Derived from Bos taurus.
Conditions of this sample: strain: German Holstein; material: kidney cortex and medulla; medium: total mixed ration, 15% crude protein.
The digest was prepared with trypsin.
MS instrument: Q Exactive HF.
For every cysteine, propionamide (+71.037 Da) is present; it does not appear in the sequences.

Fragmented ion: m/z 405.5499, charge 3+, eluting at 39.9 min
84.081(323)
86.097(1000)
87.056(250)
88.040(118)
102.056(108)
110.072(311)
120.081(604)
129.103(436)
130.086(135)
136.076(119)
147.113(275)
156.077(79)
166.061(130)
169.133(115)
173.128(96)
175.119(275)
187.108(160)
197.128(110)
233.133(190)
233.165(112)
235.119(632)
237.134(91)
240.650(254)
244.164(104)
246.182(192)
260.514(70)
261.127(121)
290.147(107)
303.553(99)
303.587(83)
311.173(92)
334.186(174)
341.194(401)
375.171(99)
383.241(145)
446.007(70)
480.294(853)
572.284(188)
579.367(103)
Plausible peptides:
#1 M(+15.99)LNFNVPHVK 99%
Formula: C55H87N15O14S
Calculated monoisotopic mass: 1213.6278 Da
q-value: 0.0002
Protein match: Sec1 family domain-containing protein 1 (SCFD1, A0AAA9RXC4)
Organism: Bos taurus
Order taken from the database: M1-L2, F4-N5
Matched peaks:
- 86.097: L/I immonium
- 480.294: y4
- 235.119: PH internal
- 120.081: F immonium
- 129.103: y1-H2O
- 84.081: K-NH3 immonium
- 110.072: H immonium
- 147.113: y1
- 240.650: y4++
- 87.056: N immonium
- 246.182: y2
- 233.133: a2
- 572.284: b5-CH4SO
- 334.186: VPH internal
- 383.241: y3
- 130.086: y1-NH3
- 261.127: b2
- 197.128: b2-CH4SO
- 579.367: y5
- 375.171: b3
- 311.173: b3-CH4SO
- 237.134: HV internal